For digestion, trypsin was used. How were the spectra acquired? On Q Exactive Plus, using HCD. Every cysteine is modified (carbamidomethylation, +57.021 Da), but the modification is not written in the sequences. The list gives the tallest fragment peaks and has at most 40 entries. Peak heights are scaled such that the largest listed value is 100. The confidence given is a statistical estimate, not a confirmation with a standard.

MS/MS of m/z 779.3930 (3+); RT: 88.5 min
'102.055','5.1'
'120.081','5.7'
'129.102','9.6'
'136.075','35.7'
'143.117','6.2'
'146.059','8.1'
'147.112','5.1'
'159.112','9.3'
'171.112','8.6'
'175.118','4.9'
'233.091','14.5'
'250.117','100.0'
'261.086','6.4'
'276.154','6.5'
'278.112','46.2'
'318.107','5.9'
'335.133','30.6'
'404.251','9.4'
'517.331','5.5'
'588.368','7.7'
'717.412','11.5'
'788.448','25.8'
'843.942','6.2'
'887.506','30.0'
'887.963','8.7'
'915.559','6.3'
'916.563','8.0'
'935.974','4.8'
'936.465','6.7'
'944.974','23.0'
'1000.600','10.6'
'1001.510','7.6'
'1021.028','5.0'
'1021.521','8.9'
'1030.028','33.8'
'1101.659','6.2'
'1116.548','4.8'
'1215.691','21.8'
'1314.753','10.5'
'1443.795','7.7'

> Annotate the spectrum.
{"y1 +K": 147.112, "y2 +E": 276.154, "y3 +K": 404.251, "y4 +L": 517.331, "y5 +A": 588.368, "y6 +E": 717.412, "y7 +A": 788.448, "y8 +V": 887.506, "y9 +L": 1000.600, "y11 +NT": 1215.691, "y12 +V": 1314.753, "y13 +E": 1443.795, "y15^2+ +NE": 843.942, "y17^2+ +DS": 944.974, "y18^2+ +L": 1001.510, "y19^2+ +G": 1030.028, "b2 +NY": 278.112, "b3 +G": 335.133, "y1-H2O": 129.102, "y17-H2O^2+": 935.974, "y17-NH3^2+": 936.465, "y19-H2O^2+": 1021.028, "y19-NH3^2+": 1021.521, "b2-NH3": 261.086, "b3-NH3": 318.107, "a2": 250.117, "internal GL-CO": 143.117, "internal GL": 171.112, "imm(E)": 102.055, "imm(Y)": 136.075}

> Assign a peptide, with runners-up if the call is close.
NYGLDSNEEVNTLVAEALKEK
Conf.: 0.99

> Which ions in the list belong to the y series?
y1, y2, y3, y4, y5, y6, y7, y8, y9, y11, y12, y13, y15, y17, y18 and y19.

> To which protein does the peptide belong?
UspA domain-containing protein (AXG93_2619s1040, A0A176VP92), residues 74 to 94.